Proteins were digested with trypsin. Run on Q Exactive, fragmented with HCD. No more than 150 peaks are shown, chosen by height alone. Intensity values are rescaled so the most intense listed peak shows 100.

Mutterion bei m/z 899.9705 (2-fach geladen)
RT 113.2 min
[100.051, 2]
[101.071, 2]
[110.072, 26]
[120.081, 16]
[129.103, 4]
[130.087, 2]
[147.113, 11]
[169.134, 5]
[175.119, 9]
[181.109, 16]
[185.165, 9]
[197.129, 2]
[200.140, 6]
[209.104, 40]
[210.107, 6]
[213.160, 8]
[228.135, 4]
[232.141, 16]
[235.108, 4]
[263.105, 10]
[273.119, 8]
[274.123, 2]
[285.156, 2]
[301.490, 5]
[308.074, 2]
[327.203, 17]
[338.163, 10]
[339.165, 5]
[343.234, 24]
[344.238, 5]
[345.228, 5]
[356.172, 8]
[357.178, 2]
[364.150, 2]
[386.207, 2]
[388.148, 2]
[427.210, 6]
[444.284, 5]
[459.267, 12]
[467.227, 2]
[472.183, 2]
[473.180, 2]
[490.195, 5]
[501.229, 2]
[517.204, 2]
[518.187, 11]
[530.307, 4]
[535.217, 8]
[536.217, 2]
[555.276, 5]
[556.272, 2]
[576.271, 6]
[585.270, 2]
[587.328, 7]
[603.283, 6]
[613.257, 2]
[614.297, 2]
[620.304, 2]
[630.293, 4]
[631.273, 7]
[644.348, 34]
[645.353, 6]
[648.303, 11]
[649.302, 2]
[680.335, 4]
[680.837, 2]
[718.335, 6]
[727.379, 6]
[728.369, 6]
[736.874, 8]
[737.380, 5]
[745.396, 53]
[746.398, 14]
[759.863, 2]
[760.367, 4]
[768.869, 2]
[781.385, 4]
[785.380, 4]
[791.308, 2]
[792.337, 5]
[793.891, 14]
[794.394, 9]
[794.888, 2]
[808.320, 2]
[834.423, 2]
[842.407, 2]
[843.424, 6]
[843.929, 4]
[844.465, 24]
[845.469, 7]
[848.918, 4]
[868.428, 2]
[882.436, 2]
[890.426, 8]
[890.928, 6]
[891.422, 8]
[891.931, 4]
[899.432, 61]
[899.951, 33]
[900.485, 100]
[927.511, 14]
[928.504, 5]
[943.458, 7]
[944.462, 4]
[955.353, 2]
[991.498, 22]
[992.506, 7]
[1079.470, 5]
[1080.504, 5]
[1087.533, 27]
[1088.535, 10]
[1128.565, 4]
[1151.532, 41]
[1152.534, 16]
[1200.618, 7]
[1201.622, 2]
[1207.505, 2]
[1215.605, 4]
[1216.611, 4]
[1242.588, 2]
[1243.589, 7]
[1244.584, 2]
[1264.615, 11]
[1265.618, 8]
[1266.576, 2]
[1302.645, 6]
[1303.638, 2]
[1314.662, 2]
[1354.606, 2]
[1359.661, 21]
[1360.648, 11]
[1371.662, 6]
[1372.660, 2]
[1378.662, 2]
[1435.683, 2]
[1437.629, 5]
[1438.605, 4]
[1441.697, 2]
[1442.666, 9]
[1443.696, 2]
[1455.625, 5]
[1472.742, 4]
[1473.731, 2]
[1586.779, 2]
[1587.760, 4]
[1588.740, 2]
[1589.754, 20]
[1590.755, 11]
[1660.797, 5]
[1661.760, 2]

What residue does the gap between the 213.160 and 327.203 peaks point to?
Gap: 114.043 | Match: asparagine (N) | Residue mass: 114.043

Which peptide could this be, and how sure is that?
IVNLGSSK(+57.02)TDLFYER (very likely)

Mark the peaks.
175.119 -> y_1 | 467.227 -> y_3 | 614.297 -> y_4 | 727.379 -> y_5 | 842.407 -> y_6 | 943.458 -> y_7 | 1128.565 -> y_8 | 1215.605 -> y_9 | 1302.645 -> y_10 | 1359.661 -> y_11 | 680.335 -> y_11^2 | 1472.742 -> y_12 | 736.874 -> y_12^2 | 1586.779 -> y_13 | 793.891 -> y_13^2 | 843.424 -> y_14^2 | 213.160 -> b_2 | 327.203 -> b_3 | 556.272 -> y_8-17^2 | 728.369 -> y_12-17^2 | 785.380 -> y_13-17^2 | 834.423 -> y_14-18^2 | 185.165 -> a_2 | 120.081 -> Imm-F | 680.837 -> y_11^2 13C | 737.380 -> y_12^2 13C | 794.394 -> y_13^2 13C | 794.888 -> y_13^2 13C2 | 843.929 -> y_14^2 13C | 944.462 -> y_7 13C | 1216.611 -> y_9 13C | 1303.638 -> y_10 13C

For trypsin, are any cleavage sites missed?
No.

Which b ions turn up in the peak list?
b2 and b3.

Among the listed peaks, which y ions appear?
y1, y3, y4, y5, y6, y7, y8, y9, y10, y11, y12, y13 and y14.

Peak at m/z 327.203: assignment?
The ion b_3 accounts for m/z 327.203: the first 3 residues (IVN), charge 1+.